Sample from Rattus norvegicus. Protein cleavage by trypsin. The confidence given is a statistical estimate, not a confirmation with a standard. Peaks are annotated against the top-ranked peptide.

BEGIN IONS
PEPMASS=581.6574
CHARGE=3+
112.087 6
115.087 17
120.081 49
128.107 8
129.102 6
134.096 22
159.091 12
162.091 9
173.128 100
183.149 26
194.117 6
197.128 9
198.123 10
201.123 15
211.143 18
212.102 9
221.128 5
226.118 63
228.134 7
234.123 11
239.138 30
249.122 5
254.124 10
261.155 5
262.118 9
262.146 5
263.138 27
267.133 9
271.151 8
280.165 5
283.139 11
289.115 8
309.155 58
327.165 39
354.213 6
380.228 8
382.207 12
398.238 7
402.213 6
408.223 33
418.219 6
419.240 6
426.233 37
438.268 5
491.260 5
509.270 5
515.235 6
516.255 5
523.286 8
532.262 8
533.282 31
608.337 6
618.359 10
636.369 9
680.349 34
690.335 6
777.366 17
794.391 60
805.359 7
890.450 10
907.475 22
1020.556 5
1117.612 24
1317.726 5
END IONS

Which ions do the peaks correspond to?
{"y(2)": 263.138, "y(3)": 419.240, "y(4)": 533.282, "y(5)": 680.349, "y(6)": 794.391, "y(7)": 907.475, "y(8)": 1020.556, "y(9)": 1117.612, "y(11)": 1317.726, "b(2)": 201.123, "b(4)": 426.233, "y(3)-NH3": 402.213, "y(4)-NH3": 516.255, "y(6)-NH3": 777.366, "y(7)-NH3": 890.450, "b(3)-H2O": 280.165, "b(4)-H2O": 408.223, "b(5)-H2O": 509.270, "b(6)-H2O": 608.337, "a(2)": 173.128, "a(4)": 398.238, "internal LP-CO": 183.149, "internal VP": 197.128, "internal PQ-CO": 198.123, "internal LP": 211.143, "internal PQ": 226.118, "internal LN": 228.134, "internal NF-CO": 234.123, "internal NF": 262.118, "internal NR": 271.151, "internal PQT-H2O": 309.155, "internal PQT": 327.165, "internal FNR": 418.219, "internal PLLN": 438.268, "internal PQTVP": 523.286, "internal NFNR": 532.262, "internal PQTVPL": 636.369, "Imm-R-NH3": 112.087, "Imm-F": 120.081}

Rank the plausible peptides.
1) SLPQTVPLLNFNRPF 0.99

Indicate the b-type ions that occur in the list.
b2 and b4.

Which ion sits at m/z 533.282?
The ion y(4) accounts for m/z 533.282: the last 4 residues (NRPF), charge 1+.

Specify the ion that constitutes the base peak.
mz=173.128; ion=a(2); description=the first 2 residues (SL), charge 1+, minus CO

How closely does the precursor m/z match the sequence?
The deviation from the calculated m/z of 581.6578 is -0.7 ppm.